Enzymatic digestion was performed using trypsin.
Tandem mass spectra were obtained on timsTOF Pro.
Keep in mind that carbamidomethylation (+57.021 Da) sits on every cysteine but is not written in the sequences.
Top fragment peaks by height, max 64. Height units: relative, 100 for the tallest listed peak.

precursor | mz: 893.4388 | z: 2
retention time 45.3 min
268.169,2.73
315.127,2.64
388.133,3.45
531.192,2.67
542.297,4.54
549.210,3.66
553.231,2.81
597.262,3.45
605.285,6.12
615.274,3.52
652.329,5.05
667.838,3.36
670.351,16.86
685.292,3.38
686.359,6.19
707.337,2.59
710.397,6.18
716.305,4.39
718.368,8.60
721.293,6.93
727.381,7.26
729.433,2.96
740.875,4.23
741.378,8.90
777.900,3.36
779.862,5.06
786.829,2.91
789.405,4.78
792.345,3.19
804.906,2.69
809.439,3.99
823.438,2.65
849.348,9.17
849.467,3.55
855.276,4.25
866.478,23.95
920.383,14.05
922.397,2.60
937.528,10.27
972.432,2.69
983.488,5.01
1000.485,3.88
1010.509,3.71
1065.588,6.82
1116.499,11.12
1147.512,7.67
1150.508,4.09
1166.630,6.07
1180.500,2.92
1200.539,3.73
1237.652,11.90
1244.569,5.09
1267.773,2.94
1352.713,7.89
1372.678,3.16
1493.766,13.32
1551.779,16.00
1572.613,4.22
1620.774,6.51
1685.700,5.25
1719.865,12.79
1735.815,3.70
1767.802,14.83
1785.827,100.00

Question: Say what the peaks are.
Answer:
315.127	internal ADQ
531.192	y5-H2O
542.297	b4
549.210	y5
667.838	b13-H2O++
670.351	b5
721.293	y7
740.875	b14++
779.862	y15++
792.345	y8
849.348	y9
849.467	b7-NH3
866.478	b7
920.383	y10
937.528	b8
1065.588	b10
1116.499	y12
1166.630	b11
1237.652	b12
1244.569	y13
1352.713	b13
1372.678	y14
1551.779	b15
1620.774	b16-H2O

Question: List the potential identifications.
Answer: LNWKQPVAGATADQASE
Match probability: 0.99

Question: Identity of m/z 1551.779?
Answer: m/z: 1551.779 | Ion: b15 | Description: the first 15 residues (LNWKQPVAGATADQA), charge 1+

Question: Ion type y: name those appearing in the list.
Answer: y5, y7, y8, y9, y10, y12, y13, y14 and y15.

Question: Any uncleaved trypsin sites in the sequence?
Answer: Missed cleavages: 1; C-terminal to K4.

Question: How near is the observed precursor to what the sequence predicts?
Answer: Against the calculated m/z of 893.4419, the error is -3.5 ppm.